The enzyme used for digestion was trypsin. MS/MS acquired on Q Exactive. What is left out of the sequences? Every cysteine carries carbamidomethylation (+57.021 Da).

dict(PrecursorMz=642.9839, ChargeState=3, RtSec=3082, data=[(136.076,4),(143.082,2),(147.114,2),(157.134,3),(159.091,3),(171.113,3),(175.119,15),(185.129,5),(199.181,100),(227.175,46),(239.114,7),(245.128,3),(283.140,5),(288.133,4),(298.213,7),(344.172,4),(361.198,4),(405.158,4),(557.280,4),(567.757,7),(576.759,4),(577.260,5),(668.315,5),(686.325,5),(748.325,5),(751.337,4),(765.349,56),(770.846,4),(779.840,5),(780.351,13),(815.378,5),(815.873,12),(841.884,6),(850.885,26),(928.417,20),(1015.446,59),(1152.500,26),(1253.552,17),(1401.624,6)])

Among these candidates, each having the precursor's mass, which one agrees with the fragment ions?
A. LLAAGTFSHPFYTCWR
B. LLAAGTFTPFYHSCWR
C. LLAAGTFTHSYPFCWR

Answer: C
Matched b and y ion counts: 9 for A, 11 for B and 13 for C.

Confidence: 99%
Ions assigned:
immonium Y: 136.08
internal AA: 143.08
internal LA-28: 157.13
immonium W: 159.09
y1: 175.12
internal LA: 185.13
a2: 199.18
b2: 227.18
internal TH: 239.11
internal PF: 245.13
b3: 298.21
y2-17: 344.17
y2: 361.20
internal PFC: 405.16
y8-18^2+: 567.76
y8^2+: 576.76
y8^2+ 13C: 577.26
y5-17: 748.33
y11^2+: 751.34
y5: 765.35
y12-18^2+: 770.85
y12^2+: 779.84
y14-18^2+: 841.88
y14^2+: 850.89
y6: 928.42
y7: 1015.45
y8: 1152.50
y9: 1253.55